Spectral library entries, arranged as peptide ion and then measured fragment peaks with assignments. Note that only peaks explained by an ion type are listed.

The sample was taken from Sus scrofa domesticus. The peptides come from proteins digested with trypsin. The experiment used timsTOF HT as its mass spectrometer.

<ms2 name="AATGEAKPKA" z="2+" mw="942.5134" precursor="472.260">
<Mz>283.1450 288.1170 315.1970 341.6930 386.2040 392.2190 412.1800 427.7400 443.2980 483.2190 501.2230 514.3350 625.3650 643.3730 700.3990 709.3620 801.4480 854.4680 872.4790</Mz>
<ab>42 22 86 41 105 27 39 31 152 54 115 77 29 250 847 68 999 82 46</ab>
<label>"b4-H2O" "int TGE" "y3" "y7-H2O^2" "int GEAK" "y8-H2O^2" "b5-H2O" "b9^2" "y4" "b6-H2O" "b6" "y5" "y6-H2O" "y6" "y7" "b8-NH3" "y8" "b9" "y9"</label>
</ms2>
Certainty: 99%

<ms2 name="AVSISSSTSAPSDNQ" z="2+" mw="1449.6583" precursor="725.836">
<Mz>414.1660 543.2070 560.2280 631.2770 715.3630 718.3040 819.3510 873.4330 906.3840 975.4000 993.4160 1080.4500</Mz>
<ab>75 160 999 309 82 119 165 234 54 50 92 86</ab>
<label>"int PSDN" "y5-NH3" "y5" "y6" "b8-H2O" "y7" "y8" "b10-H2O" "y9" "y10-H2O" "y10" "y11"</label>
</ms2>
Certainty: 99%

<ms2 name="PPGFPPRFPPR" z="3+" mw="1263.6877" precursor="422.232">
<Mz>366.1970 369.2200 376.7090 496.2580 507.2860 516.2960 575.8070 655.3650 752.4230 849.4790 866.4920 896.4770 1053.5500 1070.5870 1167.6420</Mz>
<ab>15 22 68 12 99 20 17 40 19 303 92 18 22 191 999</ab>
<label>"b7-H2O^2" "y3" "y6-NH3^2" "b5" "y8^2" "y4" "y10-NH3^2" "y5-NH3" "y6-NH3" "y7-NH3" "y7" "b8" "y9-NH3" "y9" "y10"</label>
</ms2>
Certainty: 99%

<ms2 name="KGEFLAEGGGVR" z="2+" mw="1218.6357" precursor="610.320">
<Mz>445.2440 574.2920 575.3170 601.3150 645.3310 758.4180 775.4060 905.4840 1034.5260 1091.5500 1219.6379</Mz>
<ab>29 24 15 18 90 77 17 54 26 79 999</ab>
<label>"y5" "y6" "b5" "parent-H2O^2" "y7" "y8" "b7" "y9" "y10" "y11" "parent"</label>
</ms2>
Certainty: 99%